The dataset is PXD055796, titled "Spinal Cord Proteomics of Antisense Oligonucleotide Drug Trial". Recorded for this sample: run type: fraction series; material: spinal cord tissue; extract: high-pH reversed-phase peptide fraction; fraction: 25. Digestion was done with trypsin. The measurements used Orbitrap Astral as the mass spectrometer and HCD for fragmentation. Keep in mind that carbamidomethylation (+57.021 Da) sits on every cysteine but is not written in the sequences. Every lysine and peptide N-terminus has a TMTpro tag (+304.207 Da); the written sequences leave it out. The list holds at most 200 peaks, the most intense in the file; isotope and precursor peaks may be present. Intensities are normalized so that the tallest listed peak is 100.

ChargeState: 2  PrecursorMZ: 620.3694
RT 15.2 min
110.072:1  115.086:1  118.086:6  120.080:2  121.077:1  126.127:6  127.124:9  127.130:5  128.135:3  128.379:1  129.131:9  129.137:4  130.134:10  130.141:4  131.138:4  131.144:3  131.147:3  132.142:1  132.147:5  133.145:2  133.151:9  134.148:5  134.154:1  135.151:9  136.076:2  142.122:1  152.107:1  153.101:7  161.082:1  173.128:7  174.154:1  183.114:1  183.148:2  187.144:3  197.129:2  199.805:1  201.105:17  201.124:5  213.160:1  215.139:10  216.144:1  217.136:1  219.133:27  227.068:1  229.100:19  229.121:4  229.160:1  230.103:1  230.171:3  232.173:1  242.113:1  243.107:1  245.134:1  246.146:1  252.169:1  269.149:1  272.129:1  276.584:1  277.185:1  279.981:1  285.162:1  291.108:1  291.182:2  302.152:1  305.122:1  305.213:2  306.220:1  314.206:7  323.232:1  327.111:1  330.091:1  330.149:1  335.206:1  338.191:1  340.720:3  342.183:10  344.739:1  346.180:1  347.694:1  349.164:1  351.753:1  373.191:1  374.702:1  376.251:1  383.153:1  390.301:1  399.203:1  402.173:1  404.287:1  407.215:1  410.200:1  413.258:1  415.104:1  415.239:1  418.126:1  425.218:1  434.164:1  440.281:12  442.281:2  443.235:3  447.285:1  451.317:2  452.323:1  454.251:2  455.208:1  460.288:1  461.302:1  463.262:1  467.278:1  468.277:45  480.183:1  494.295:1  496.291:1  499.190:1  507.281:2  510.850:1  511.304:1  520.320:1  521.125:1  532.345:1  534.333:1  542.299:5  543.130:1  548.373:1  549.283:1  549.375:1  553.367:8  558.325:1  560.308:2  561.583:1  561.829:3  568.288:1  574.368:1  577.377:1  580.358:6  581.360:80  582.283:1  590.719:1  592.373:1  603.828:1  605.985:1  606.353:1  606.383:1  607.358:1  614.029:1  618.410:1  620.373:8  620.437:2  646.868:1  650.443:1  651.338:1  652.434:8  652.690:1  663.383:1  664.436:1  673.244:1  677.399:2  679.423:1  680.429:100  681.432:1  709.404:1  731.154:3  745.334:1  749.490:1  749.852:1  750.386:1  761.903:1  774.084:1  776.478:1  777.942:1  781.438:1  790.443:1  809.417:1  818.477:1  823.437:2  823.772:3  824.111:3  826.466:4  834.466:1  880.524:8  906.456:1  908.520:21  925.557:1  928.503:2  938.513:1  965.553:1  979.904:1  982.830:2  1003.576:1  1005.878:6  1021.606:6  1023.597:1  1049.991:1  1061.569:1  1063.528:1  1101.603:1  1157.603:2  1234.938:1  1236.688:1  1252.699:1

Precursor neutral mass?
Applying (m/z − 1.00728) × 2 yields 1238.724 Da.

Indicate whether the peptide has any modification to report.
No modification to report.

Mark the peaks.
- 118.086: y1+
- 219.133: y2+
- 463.262: y4+
- 560.308: y5+
- 468.277: b1+
- 581.360: b2+
- 680.429: b3+
- 908.520: b5+
- 1021.606: b6+
- 201.124: y2-H2O+
- 314.206: y3-H2O+
- 542.299: y5-H2O+
- 440.281: a1+
- 553.367: a2+
- 652.434: a3+
- 880.524: a5+
- 620.373: precursor++
- 187.144: internal LT-CO
- 197.129: internal VP
- 201.105: internal PM-CO
- 213.160: internal IV
- 215.139: internal LT
- 229.100: internal PM
- 342.183: internal PML
- 346.180: internal MLT
- 136.076: Imm-Y
- 305.213: cleaved tag
- 126.127: tag reporter
- 127.124: tag reporter
- 127.130: tag reporter
- 128.135: tag reporter
- 129.131: tag reporter
- 129.137: tag reporter
- 130.134: tag reporter
- 130.141: tag reporter
- 131.138: tag reporter
- 131.144: tag reporter
- 131.147: tag reporter
- 132.142: tag reporter
- 132.147: tag reporter
- 133.145: tag reporter
- 133.151: tag reporter
- 134.148: tag reporter
- 134.154: tag reporter
- 135.151: tag reporter
- 216.144: internal LT isotope
- 230.103: internal PM isotope
- 306.220: cleaved tag isotope
- 681.432: b3+ isotope

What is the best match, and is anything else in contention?
YIVPMLTV, 0.99

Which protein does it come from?
Aldo-keto reductase family 1 member A1 (AKR1A1, P14550), residues 298 to 305.

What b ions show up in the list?
b1, b2, b3, b5 and b6.

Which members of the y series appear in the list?
y1, y2, y4 and y5.